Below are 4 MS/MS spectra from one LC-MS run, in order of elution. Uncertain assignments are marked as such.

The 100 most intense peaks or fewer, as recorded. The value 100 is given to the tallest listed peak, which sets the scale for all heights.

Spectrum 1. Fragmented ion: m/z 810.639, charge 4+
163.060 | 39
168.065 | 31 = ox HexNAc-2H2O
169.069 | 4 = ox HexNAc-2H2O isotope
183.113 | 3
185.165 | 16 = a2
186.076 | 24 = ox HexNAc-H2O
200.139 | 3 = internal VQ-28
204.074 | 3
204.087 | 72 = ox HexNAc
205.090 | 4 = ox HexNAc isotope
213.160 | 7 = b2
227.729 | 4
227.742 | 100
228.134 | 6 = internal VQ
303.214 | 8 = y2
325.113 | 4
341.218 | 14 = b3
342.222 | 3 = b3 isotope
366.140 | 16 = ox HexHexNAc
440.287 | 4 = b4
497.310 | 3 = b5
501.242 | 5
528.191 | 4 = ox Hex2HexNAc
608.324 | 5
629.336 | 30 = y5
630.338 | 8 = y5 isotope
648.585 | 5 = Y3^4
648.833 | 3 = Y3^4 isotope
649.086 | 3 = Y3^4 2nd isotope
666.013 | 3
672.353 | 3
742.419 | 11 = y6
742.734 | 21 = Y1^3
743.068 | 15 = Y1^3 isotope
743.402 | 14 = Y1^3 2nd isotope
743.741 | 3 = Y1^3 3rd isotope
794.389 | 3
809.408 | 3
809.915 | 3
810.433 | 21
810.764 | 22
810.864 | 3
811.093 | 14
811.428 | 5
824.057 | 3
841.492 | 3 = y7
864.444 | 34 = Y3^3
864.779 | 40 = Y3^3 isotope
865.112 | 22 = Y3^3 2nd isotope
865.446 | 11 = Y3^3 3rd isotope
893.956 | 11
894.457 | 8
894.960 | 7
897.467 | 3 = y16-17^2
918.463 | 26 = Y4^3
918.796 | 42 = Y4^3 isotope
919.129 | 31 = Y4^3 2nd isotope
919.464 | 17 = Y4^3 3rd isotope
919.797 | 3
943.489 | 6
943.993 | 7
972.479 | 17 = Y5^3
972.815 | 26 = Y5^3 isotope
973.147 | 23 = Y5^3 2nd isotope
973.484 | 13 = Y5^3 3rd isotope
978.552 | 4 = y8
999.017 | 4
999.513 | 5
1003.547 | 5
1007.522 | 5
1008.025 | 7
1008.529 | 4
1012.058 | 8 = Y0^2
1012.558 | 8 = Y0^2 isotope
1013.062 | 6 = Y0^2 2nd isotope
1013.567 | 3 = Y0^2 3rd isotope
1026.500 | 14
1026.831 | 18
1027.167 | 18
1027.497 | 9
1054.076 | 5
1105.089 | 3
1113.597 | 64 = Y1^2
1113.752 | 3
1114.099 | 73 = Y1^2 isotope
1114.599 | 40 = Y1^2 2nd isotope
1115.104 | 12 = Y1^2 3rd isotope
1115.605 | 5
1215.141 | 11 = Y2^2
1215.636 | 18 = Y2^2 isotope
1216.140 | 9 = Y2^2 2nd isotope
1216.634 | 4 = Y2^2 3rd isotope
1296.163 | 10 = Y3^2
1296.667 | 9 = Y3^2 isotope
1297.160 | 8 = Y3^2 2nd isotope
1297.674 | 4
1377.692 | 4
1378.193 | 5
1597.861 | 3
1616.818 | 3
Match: LVQVGIYN(+1216.42)GTHVIPNDRK (fairly confident)

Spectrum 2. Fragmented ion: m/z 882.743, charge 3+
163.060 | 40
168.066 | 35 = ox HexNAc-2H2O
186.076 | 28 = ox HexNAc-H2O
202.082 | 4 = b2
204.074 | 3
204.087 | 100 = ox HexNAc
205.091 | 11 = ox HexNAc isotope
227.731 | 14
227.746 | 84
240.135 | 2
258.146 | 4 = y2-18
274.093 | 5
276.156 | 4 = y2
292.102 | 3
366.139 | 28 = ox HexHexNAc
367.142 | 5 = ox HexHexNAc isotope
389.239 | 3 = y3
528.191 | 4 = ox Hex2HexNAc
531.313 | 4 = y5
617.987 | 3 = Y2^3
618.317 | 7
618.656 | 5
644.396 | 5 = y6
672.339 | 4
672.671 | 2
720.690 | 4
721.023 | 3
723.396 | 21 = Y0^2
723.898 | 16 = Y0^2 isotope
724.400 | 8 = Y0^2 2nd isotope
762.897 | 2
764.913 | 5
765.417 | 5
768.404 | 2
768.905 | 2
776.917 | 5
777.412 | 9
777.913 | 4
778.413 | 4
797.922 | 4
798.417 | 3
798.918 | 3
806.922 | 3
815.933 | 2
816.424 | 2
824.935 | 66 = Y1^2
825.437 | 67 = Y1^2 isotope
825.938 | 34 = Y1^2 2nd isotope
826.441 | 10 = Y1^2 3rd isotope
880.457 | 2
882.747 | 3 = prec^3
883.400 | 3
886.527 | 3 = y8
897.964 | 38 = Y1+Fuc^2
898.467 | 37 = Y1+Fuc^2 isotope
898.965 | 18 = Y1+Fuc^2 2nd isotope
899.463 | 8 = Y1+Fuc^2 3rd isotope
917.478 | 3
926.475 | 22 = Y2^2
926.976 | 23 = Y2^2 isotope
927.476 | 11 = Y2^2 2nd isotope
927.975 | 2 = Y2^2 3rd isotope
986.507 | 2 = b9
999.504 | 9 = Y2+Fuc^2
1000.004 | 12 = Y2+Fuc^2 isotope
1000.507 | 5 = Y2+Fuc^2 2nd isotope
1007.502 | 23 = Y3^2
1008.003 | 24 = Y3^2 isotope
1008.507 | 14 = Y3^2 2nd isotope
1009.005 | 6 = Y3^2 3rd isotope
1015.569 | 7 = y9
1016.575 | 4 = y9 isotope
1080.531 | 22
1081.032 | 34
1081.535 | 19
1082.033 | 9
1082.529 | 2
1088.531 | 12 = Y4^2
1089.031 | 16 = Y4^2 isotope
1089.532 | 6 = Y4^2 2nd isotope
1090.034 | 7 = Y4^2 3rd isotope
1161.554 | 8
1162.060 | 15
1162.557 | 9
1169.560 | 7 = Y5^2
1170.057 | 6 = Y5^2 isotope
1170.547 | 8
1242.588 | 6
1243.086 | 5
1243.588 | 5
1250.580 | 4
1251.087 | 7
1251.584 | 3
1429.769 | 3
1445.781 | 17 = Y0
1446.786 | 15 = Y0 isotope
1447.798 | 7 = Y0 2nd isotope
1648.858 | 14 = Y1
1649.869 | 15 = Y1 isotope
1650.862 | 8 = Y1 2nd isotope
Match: NSTKEEILAALEK, glycosylated (about 1200 Da of glycan, composition uncertain) (fairly confident)

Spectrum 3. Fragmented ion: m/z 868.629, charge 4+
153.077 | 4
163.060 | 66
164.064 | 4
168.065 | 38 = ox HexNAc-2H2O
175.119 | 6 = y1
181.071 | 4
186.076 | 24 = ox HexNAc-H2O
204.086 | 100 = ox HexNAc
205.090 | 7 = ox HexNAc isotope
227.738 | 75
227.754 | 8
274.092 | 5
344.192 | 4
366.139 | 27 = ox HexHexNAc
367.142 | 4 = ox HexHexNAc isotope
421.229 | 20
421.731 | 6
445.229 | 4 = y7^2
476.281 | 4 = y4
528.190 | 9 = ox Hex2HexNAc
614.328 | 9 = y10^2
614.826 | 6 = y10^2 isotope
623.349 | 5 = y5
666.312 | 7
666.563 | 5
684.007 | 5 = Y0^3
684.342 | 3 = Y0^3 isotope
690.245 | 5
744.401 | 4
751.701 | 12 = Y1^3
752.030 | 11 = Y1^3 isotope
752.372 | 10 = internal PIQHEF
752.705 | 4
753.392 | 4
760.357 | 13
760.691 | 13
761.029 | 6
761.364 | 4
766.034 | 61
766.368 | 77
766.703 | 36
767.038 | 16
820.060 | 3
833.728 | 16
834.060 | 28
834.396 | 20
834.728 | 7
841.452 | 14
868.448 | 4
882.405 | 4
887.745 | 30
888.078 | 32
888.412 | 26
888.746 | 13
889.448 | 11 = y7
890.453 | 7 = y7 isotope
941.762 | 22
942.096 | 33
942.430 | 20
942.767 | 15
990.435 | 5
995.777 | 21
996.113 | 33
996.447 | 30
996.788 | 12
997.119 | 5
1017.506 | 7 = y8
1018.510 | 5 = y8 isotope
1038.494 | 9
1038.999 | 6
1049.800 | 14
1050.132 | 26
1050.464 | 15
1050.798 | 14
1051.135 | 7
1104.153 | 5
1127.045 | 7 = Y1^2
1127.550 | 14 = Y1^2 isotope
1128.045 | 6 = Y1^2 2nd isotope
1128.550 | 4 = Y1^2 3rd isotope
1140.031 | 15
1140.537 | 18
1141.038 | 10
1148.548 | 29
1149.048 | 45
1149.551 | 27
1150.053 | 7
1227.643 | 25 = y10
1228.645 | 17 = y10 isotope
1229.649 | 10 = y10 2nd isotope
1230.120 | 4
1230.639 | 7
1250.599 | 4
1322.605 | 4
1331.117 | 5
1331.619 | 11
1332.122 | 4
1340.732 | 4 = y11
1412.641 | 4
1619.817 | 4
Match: HENNTNLPIQHEFSLTR plus an N-glycan near 1419 Da; its composition is open, taking the precursor as the M+2 isotope peak (fairly confident)

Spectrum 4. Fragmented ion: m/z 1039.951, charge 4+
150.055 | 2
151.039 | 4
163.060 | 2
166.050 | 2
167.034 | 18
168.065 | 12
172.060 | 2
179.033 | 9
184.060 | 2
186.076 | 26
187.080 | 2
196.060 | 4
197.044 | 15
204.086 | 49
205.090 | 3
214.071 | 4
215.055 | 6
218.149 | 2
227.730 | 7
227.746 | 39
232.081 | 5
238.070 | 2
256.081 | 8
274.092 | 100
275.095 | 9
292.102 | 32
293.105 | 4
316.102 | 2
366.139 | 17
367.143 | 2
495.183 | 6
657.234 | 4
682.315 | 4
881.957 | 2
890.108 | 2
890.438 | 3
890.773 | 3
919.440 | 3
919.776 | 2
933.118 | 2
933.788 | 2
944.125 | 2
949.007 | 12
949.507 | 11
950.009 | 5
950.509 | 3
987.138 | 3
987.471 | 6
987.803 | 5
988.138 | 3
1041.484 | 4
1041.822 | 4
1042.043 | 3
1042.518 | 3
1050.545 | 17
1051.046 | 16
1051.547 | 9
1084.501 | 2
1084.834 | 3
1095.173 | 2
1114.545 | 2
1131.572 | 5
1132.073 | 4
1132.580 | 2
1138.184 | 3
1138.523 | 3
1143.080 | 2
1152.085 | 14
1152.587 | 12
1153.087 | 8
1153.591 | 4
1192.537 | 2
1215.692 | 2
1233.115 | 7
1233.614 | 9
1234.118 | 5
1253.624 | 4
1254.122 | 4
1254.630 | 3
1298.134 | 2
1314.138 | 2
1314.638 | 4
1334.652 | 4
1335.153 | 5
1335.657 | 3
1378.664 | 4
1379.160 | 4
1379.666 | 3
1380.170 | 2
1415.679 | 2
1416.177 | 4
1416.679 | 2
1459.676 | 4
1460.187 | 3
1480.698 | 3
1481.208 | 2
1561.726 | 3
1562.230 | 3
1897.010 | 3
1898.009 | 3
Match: no reliable match

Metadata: Enzyme: trypsin. The spectra were recorded with HCD fragmentation.